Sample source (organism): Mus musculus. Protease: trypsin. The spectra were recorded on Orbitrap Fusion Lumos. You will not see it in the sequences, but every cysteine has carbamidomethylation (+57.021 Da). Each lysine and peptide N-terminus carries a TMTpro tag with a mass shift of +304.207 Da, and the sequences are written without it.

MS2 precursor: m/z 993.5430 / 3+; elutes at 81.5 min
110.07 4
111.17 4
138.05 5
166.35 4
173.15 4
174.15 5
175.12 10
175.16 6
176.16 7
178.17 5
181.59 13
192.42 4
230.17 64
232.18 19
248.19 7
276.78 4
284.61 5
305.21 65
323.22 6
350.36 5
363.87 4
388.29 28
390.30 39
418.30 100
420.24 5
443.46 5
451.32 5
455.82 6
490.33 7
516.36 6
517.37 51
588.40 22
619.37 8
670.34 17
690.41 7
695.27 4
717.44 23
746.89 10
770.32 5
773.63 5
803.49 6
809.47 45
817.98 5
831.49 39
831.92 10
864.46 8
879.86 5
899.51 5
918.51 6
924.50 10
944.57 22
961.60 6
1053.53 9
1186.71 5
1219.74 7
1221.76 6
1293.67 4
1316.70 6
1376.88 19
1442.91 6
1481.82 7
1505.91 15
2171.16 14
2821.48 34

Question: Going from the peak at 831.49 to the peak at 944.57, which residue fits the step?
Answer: The gap amounts to 113.08; the matching residue is leucine or isoleucine (L/I) at residue mass 113.08.

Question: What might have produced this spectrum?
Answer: LVAENLKEEYQEDGKEAT, very strong, 99%

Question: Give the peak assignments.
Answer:
y5: 809.47
y6: 924.50
y7: 1053.53
b1: 418.30
b2: 517.37
b3: 588.40
b4: 717.44
b5: 831.49
b6: 944.57
b7: 1376.88
b8: 1505.91
b9 2+: 817.98
b10 2+: 899.51
a1: 390.30
a5: 803.49
internal GK: 490.33
internal GKE: 619.37
internal GKEA: 690.41
tag ion: 305.21

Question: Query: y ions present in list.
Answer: y5, y6 and y7.

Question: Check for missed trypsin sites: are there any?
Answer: Missed cleavage count: 2; located after K7 and K15.

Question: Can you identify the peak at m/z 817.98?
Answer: The peak at m/z 817.98 is assigned to b9 2+, which represents the first 9 residues (LVAENLKEE), charge 2+.

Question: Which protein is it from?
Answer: Anoctamin-10 (Ano10, Q8BH79), residues 642 to 659.